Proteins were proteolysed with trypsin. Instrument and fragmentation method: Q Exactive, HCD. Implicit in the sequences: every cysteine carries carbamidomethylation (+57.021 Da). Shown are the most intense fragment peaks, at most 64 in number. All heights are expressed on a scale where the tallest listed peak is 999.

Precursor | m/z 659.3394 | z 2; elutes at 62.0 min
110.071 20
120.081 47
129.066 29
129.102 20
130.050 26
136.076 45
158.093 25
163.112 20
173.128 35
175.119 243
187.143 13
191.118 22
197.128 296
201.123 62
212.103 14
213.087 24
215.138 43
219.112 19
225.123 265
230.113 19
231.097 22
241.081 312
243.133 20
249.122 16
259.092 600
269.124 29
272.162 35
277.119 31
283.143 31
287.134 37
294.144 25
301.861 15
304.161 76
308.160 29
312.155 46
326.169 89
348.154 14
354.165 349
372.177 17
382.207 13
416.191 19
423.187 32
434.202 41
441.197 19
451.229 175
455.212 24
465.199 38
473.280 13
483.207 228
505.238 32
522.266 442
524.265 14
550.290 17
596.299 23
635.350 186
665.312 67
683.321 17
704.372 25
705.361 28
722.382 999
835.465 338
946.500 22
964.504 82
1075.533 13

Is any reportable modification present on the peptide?
Yes, the peptide carries cyclisation to pyroglutamate on the N-terminus.

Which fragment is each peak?
175.119,y1 +R
304.161,y2 +E
451.229,y3 +F
522.266,y4 +A
635.350,y5 +I
722.382,y6 +S
835.465,y7 +I
964.504,y8 +E
225.123,b2 +(-17.03)-QI
354.165,b3 +E
483.207,b4 +E
683.321,b6 +IS
158.093,y1-NH3
287.134,y2-NH3
434.202,y3-NH3
505.238,y4-NH3
704.372,y6-H2O
705.361,y6-NH3
946.500,y8-H2O
1075.533,y9-H2O
465.199,b4-H2O
665.312,b6-H2O
197.128,a2
326.169,a3
455.212,a4
173.128,IS-CO internal
191.118,AF-CO internal
201.123,IS internal
215.138,IE-CO internal
219.112,AF internal
231.097,EE-CO internal
241.081,EE-H2O internal
243.133,IE internal
249.122,FE-CO internal
259.092,EE internal
272.162,SIA internal
277.119,FE internal
348.154,AFE internal
372.177,IEE internal
120.081,Imm-F

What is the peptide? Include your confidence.
(-17.03)-QIEEISIAFER
Reliability: very high

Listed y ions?
y1, y2, y3, y4, y5, y6, y7 and y8.

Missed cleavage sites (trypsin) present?
Zero.

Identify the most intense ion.
Peak at m/z 722.382, assigned y6: the last 6 residues (SIAFER), charge 1+.